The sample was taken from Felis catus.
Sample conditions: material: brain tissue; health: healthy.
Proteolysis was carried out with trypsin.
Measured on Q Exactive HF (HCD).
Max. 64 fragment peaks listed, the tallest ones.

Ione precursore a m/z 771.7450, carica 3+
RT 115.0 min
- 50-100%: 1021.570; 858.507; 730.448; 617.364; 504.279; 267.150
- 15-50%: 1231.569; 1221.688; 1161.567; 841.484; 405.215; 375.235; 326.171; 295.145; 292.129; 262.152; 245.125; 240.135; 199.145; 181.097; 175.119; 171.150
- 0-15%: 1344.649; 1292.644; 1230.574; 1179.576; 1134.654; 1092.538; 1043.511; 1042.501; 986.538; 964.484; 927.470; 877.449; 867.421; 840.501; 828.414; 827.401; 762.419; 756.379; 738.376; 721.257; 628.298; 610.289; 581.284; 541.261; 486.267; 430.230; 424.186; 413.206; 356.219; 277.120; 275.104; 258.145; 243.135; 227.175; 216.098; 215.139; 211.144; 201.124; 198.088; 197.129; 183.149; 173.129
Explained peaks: {"y8": 1021.570, "y5": 617.364, "y6": 730.448, "a2": 267.150, "y7": 858.507, "y4": 504.279, "y3": 375.235, "b2": 295.145, "y1": 175.119, "int(YQ)": 292.129, "int(PLD)": 326.171, "y2": 262.152, "int(EK-18)": 240.135, "y7-17": 841.484, "y10": 1221.688, "b10-18": 1161.567, "int(FEK)": 405.215, "y2-17": 245.125, "int(PLDSQ)": 541.261, "y9": 1134.654, "b3": 424.186, "b7": 877.449, "b10-18^2": 581.284, "int(IE)": 243.135, "b10": 1179.576, "int(SI-28)": 173.129, "int(LIE)": 356.219, "int(SQ)": 216.098, "int(PL-28)": 183.149, "b8": 964.484, "int(SI)": 201.124, "int(EK)": 258.145, "int(PL)": 211.144, "int(FE)": 277.120, "int(PLDSQS)": 628.298, "int(SQ-18)": 198.088, "int(PLDS)": 413.206, "y7-18": 840.501, "b6": 762.419, "int(IE-28)": 215.139, "int(LI)": 227.175, "b11": 1292.644, "b9": 1092.538, "y4-18": 486.267}
Candidates:
1. FFEKPLDSQSIYQLIEISR | 99%
Modifications: none | Elemental formula: C107H165N25O32 | Calculated monoisotopic mass: 2312.2052 Da | Error: +3.4 ppm | Share of listed intensity explained: 82% | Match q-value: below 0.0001 | Protein: Secretogranin-2 (SCG2, A0ABI7XXW6) | Species: Felis catus